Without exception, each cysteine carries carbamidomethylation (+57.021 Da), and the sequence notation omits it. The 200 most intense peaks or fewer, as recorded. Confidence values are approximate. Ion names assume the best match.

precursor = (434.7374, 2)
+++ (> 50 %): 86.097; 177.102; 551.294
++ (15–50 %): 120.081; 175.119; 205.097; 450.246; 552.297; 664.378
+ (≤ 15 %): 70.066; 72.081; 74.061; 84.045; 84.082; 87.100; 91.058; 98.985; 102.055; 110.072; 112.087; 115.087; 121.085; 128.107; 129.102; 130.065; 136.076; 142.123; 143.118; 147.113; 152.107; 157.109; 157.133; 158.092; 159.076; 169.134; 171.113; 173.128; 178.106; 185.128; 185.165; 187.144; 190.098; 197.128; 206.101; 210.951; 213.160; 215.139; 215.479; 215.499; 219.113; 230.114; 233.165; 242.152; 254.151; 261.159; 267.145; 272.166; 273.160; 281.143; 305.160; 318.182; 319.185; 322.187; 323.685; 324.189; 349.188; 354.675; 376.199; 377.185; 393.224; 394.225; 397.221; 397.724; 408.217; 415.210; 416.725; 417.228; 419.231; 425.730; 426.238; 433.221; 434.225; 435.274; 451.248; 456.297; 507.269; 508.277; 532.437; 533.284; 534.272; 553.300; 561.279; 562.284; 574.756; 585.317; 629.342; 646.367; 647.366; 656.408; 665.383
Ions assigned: 175.119 -> y1, 322.187 -> y2, 393.224 -> y3, 450.246 -> y4, 551.294 -> y5, 664.378 -> y6, 205.097 -> b2, 318.182 -> b3, 419.231 -> b4, 157.109 -> y1-H2O, 158.092 -> y1-NH3, 305.160 -> y2-NH3, 376.199 -> y3-NH3, 533.284 -> y5-H2O, 534.272 -> y5-NH3, 267.145 -> y5-H2O 2+, 646.367 -> y6-H2O, 323.685 -> y6-H2O 2+, 397.221 -> y7-H2O 2+, 177.102 -> a2, 425.730 -> precursor-H2O 2+, 159.076 -> int. TG, 187.144 -> int. LT-CO, 197.128 -> int. LT-H2O, 215.139 -> int. LT, 219.113 -> int. AF, 230.114 -> int. TGA, 233.165 -> int. FL-CO, 261.159 -> int. FL, 377.185 -> int. TGAF, 74.061 -> imm(T), 86.097 -> imm(L/I), 112.087 -> imm(R-NH3), 120.081 -> imm(F), 87.100 -> imm(L/I) 13C, 121.085 -> imm(F) 13C, 178.106 -> a2 13C, 206.101 -> b2 13C, 319.185 -> b3 13C, 324.189 -> y6-H2O 2+ 13C, 394.225 -> y3 13C, 397.724 -> y7-H2O 2+ 13C, 451.248 -> y4 13C, 552.297 -> y5 13C, 553.300 -> y5 13C2, 647.366 -> y6-H2O 13C, 665.383 -> y6 13C
Best match: GFLTGAFR (high, 99%)
Monoisotopic mass: 867.4603 Da | Error: -0.0 ppm | Bond coverage: 6 of 7 | Measured neutral mass: 867.460 Da

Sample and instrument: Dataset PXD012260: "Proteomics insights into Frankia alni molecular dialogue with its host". Organism of origin: Frankia alni ACN14a. Proteins were cut into peptides with trypsin. Instrument used: Q Exactive.